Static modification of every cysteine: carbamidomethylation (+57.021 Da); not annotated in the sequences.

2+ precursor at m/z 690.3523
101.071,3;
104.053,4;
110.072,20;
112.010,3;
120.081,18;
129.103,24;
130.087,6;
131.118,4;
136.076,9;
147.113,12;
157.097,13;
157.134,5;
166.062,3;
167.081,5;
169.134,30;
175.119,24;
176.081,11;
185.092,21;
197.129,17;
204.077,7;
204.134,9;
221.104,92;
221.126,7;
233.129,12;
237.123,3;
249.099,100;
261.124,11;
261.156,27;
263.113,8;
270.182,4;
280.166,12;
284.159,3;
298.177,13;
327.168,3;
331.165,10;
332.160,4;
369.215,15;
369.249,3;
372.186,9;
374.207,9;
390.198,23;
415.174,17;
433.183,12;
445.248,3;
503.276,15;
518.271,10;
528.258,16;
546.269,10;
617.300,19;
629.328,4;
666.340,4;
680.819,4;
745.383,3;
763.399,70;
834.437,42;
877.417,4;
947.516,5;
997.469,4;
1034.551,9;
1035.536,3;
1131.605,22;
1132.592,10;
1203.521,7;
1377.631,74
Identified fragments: 147.113 y1, 204.134 y2, 261.156 y3, 390.198 y4, 666.340 y6, 763.399 y7, 834.437 y8, 947.516 y9, 1034.551 y10, 1131.605 y11, 249.099 b2, 433.183 b4, 546.269 b5, 617.300 b6, 877.417 b8, 129.103 y1-H2O, 130.087 y1-NH3, 372.186 y4-H2O, 745.383 y7-H2O, 415.174 b4-H2O, 528.258 b5-H2O, 221.104 a2, 518.271 a5, 157.097 int PS-CO, 167.081 int PS-H2O, 185.092 int PS, 233.129 int PY-CO, 261.124 int PY, 280.166 int PSI-H2O, 298.177 int PSI, 332.160 int APY, 369.215 int PSIA, 374.207 int PYI, 445.248 int IAPY, 629.328 int PSIAPY, 101.071 immonium Q, 110.072 immonium H, 136.076 immonium Y
Putative peptide: [Gln->pyro-Glu]-QHPSIAPYIEGGK
Chance of being right: 99%
PTMs: cyclisation to pyroglutamate on the N-terminus; Elemental formula: C63H94N16O19; Monoisotopic mass: 1378.6881 Da; Precursor error: +1.4 ppm; Share of listed intensity explained: 71%; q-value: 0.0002; Source protein: Electron transfer flavoprotein-quinoneoxidoreductase ydiS (TPE_1241, S6A3N8); Position in protein: 261-273; Precursor neutral mass: 1378.690 Da; Stretches of unproven order: Q1-H2

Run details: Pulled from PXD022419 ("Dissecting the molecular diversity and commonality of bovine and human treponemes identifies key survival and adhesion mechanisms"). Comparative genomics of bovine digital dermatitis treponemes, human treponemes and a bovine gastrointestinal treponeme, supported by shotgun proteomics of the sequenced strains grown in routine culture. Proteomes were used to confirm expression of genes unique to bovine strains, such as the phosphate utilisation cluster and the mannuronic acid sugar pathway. Experimental condition: organism: Treponema pedis; material: cell pellet. The proteins had been digested by trypsin. Spectrometer: Q Exactive.